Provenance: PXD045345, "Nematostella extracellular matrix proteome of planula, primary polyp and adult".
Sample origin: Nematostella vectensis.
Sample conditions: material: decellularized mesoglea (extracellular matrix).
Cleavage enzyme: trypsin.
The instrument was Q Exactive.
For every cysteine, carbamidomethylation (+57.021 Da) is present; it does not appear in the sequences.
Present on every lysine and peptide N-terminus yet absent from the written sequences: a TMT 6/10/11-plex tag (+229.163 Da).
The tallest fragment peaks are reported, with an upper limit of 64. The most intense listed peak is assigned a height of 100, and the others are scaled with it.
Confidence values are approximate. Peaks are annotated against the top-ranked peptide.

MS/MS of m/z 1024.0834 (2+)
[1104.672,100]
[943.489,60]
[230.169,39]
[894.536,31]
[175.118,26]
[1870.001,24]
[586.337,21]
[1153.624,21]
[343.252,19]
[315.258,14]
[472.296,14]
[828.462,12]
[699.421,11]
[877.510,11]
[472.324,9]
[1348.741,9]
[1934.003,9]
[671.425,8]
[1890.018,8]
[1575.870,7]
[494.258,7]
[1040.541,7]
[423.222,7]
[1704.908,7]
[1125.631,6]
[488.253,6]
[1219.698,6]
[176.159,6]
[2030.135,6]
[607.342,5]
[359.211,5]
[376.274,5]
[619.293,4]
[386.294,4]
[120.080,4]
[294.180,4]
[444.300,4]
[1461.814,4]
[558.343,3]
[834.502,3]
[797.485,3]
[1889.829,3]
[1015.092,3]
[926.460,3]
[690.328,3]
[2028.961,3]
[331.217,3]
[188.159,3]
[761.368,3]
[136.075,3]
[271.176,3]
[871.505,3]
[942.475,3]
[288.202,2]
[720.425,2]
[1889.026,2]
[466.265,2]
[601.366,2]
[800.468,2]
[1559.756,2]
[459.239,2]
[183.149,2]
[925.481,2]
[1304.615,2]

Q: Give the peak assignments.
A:
| m/z | ion |
|---|---|
| 175.118 | y1 +R |
| 288.202 | y2 +L |
| 472.324 | y4 +AI |
| 601.366 | y5 +E |
| 797.485 | y7 +PV |
| 894.536 | y8 +P |
| 1104.672 | y10 +PI |
| 1219.698 | y11 +D |
| 1348.741 | y12 +E |
| 1461.814 | y13 +I |
| 1704.908 | y15 +EN |
| 343.252 | b1 +I |
| 472.296 | b2 +E |
| 586.337 | b3 +N |
| 699.421 | b4 +I |
| 828.462 | b5 +E |
| 943.489 | b6 +D |
| 1040.541 | b7 +P |
| 1153.624 | b8 +I |
| 271.176 | y2-17 |
| 877.510 | y8-17 |
| 925.481 | b6-18 |
| 926.460 | b6-17 |
| 315.258 | a1 |
| 444.300 | a2 |
| 558.343 | a3 |
| 671.425 | a4 |
| 800.468 | a5 |
| 1125.631 | a8 |
| 294.180 | internal PPV |
| 423.222 | internal DPIP |
| 494.258 | internal PPVEA |
| 607.342 | internal PPVEAI |
| 230.169 | cleaved tag |

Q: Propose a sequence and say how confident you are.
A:
- IENIEDPIPPVEAILR (confidence 99%)

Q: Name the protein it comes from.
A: CP-type G domain-containing protein (NEMVEDRAFT_v1g88115, A7RNM6), residues 290 to 305; the same sequence is also encoded elsewhere (other genes: 1).